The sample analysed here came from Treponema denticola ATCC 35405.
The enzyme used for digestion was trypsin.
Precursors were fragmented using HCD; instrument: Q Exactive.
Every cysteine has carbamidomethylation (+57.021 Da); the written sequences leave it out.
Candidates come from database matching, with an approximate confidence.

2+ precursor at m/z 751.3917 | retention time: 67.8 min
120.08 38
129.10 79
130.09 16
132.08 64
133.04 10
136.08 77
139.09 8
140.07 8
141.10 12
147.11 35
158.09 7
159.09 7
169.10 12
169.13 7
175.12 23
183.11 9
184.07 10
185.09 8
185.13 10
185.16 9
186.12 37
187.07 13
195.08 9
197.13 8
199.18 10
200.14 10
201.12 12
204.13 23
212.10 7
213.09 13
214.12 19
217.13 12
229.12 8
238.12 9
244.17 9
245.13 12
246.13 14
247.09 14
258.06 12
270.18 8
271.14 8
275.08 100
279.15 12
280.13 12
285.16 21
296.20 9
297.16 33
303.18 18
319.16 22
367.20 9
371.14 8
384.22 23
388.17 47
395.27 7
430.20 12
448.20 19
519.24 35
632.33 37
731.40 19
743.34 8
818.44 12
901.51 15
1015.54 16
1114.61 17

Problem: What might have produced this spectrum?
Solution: NCIVNGLVLAEDGK (99%)

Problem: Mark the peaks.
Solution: 129.10 is y1-H2O, 130.09 is y1-NH3, 133.04 is C(cam) immonium, 147.11 is y1, 186.12 is y2-H2O, 204.13 is y2, 247.09 is a2, 258.06 is b2-NH3, 270.18 is int. GLV, 271.14 is int. VNG, 275.08 is b2, 285.16 is int. NGL, 319.16 is y3, 371.14 is b3-NH3, 384.22 is int. IVNG, 388.17 is b3, 430.20 is y4-H2O, 448.20 is y4, 519.24 is y5, 632.33 is y6, 731.40 is y7, 901.51 is y9, 1015.54 is y10, 1114.61 is y11

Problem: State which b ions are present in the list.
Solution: b2 and b3.

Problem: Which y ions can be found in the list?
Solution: y1, y2, y3, y4, y5, y6, y7, y9, y10 and y11.

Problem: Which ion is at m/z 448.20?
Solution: The peak at m/z 448.20 is the ion y4, which here means the last 4 residues (EDGK), charge 1+.